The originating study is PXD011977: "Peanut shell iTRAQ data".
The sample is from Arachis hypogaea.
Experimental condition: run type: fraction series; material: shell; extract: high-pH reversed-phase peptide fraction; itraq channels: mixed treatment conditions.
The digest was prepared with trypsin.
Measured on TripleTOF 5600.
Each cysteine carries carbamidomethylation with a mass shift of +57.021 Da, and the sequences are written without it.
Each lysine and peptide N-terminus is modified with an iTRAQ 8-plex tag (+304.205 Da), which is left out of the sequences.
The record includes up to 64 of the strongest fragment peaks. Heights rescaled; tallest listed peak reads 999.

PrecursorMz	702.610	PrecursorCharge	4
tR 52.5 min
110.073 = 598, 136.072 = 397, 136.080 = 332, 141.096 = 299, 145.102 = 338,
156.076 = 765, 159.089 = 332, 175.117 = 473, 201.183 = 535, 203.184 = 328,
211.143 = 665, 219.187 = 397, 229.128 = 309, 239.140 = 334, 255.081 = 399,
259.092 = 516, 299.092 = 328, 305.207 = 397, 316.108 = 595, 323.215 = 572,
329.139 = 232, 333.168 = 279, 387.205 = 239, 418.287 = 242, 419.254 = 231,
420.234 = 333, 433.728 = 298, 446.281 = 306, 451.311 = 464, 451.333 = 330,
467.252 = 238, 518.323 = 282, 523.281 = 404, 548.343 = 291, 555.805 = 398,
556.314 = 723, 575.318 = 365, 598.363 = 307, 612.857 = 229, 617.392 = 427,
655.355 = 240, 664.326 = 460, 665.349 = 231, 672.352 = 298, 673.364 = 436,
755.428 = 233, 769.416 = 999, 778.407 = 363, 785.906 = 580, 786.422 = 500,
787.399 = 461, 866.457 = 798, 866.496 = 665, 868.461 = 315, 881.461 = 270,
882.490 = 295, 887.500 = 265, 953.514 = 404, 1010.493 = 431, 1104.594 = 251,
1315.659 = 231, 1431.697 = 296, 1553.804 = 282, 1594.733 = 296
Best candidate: NVVHQLDLMTDLLGSPPPESIAR picked at isotope +1 [70%]; NVVHQ[+0.9840]LDLMTDLLGSPPPESIAR [15%]
Source protein: mitogen-activated protein kinase (Ahy_B03g062398, A0A444ZU22) | Protein positions: 348-370 | Protein's organism: Arachis hypogaea
Assigned peaks for the first candidate: y7 769.416; y8 866.457; b7++ M+1 556.314; imm. H 110.073; b11++ 785.906; b11++ M+1 786.422; y1 175.117; y6 M+1 673.364; y10 1010.493; b3 617.392; y9 953.514; b7++ 555.805; intact tag 305.207; y5 575.318; y2-NH3 229.128; y4 446.281; y8++ 433.728; y6 672.352; b5 882.490; b2 518.323; b11-NH3 1553.804; y6-NH3 655.355; b1 419.254